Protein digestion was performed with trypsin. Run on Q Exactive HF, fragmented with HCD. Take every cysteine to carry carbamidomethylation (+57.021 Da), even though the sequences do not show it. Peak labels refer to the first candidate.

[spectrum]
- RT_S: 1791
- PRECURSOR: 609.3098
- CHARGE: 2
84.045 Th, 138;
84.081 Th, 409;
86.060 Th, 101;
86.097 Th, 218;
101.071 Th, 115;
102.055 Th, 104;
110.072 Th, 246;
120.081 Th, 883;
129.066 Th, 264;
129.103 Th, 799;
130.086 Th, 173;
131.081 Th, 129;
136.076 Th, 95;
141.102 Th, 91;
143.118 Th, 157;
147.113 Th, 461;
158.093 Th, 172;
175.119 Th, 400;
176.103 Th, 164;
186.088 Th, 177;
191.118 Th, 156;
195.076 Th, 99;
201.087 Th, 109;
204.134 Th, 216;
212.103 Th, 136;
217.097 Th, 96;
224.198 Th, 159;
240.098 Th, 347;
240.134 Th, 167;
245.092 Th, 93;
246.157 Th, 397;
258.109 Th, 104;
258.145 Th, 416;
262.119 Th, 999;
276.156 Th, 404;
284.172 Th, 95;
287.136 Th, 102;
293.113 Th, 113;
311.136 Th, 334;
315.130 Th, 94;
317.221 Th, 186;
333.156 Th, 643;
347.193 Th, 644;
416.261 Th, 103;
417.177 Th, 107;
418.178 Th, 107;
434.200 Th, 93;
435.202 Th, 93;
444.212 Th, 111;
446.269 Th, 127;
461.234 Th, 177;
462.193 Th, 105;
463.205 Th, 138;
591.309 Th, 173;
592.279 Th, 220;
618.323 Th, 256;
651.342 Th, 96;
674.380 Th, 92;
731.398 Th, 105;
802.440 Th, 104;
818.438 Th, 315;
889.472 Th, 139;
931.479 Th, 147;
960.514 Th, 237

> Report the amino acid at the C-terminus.
The residue is arginine (R).

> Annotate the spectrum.
84.045 imm(E-H2O); 86.097 imm(L/I); 101.071 imm(Q); 102.055 a1+; 158.093 y1-NH3+; 175.119 y1+; 240.098 b2-H2O+; 258.109 b2+; 311.136 b3-H2O+; 416.261 y3+; 618.323 y5+; 731.398 y6+; 818.438 y7+; 889.472 y8+; 960.514 y9+

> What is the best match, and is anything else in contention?
EQAASLSDQLR
Match confidence: 99%